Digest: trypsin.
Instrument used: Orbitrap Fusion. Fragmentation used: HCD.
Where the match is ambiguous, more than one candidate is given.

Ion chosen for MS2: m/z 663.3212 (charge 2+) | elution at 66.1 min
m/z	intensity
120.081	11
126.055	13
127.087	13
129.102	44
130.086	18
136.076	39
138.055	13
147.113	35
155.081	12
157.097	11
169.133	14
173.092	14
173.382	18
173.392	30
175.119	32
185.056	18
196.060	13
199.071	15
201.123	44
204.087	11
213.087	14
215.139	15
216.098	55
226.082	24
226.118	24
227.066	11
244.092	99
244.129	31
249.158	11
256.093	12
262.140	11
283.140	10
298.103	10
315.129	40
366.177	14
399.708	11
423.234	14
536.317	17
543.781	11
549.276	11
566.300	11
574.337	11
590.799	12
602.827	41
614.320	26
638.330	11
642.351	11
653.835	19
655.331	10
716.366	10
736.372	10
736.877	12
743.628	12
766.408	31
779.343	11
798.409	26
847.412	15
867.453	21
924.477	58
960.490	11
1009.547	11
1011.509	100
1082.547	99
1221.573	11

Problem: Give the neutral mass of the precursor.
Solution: 1324.628 Da, where the mass equals 2 times (m/z − 1.00728).

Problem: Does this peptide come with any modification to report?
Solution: No, none to report.

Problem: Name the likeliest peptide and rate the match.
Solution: NEASGTTELFTR
Match probability: 99%

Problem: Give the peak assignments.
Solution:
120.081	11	imm(F)
126.055	13	none
127.087	13	none
129.102	44	none
130.086	18	none
136.076	39	none
138.055	13	none
147.113	35	none
155.081	12	none
157.097	11	none
169.133	14	none
173.092	14	none
173.382	18	none
173.392	30	none
175.119	32	y1
185.056	18	none
196.060	13	none
199.071	15	none
201.123	44	none
204.087	11	none
213.087	14	none
215.139	15	none
216.098	55	a2
226.082	24	b2-H2O
226.118	24	none
227.066	11	b2-NH3
244.092	99	b2
244.129	31	none
249.158	11	none
256.093	12	none
262.140	11	none
283.140	10	none
298.103	10	b3-NH3
315.129	40	b3
366.177	14	none
399.708	11	none
423.234	14	y3
536.317	17	y4
543.781	11	none
549.276	11	none
566.300	11	none
574.337	11	none
590.799	12	none
602.827	41	none
614.320	26	none
638.330	11	none
642.351	11	none
653.835	19	none
655.331	10	none
716.366	10	none
736.372	10	none
736.877	12	none
743.628	12	none
766.408	31	y6
779.343	11	none
798.409	26	none
847.412	15	none
867.453	21	y7
924.477	58	y8
960.490	11	none
1009.547	11	none
1011.509	100	y9
1082.547	99	y10
1221.573	11	none

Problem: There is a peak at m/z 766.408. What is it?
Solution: The m/z 766.408 peak is y6, meaning the last 6 residues (TELFTR), charge 1+.

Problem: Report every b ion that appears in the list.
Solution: b2 and b3.